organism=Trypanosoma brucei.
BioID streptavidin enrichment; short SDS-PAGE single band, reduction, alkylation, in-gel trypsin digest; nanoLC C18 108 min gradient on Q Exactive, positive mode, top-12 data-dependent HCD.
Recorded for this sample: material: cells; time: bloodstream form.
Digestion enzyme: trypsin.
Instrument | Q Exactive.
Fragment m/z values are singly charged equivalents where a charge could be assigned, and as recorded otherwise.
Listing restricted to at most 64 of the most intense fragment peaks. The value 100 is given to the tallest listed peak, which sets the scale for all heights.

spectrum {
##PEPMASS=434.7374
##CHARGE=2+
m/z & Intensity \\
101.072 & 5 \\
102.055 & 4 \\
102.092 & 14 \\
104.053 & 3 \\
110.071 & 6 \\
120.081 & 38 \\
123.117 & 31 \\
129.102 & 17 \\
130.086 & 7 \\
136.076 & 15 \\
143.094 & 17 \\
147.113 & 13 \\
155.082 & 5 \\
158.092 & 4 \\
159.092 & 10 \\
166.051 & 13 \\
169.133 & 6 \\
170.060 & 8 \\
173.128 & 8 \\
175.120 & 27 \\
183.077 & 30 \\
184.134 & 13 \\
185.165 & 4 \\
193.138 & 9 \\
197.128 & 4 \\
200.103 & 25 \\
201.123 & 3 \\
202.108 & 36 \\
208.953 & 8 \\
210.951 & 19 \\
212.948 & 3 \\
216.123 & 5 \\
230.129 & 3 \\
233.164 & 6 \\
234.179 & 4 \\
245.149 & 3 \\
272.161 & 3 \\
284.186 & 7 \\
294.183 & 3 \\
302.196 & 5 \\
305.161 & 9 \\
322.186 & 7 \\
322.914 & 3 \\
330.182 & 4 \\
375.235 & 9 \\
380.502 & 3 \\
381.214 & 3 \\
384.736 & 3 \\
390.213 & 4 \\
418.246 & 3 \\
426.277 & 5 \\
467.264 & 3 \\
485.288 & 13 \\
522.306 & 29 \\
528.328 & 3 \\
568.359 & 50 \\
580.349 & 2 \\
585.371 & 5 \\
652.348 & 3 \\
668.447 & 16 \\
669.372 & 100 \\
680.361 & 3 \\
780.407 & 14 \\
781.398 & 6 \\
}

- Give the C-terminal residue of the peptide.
  R = arginine.

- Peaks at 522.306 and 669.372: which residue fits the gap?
  The separation is 147.066, consistent with phenylalanine (F) at residue mass 147.068.

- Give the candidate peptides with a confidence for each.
  AQFSLFR (0.85)

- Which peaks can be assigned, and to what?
  immonium Q (101.07); immonium F (120.08); y1-NH3 (158.09); y1 (175.12); b2-NH3 (183.08); b2 (200.10); y2-NH3 (305.16); y2 (322.19); y6-H2O++ (390.21); y3-NH3 (418.25); y4 (522.31); y5-NH3 (652.35); y5 (669.37); y6-NH3 (780.41)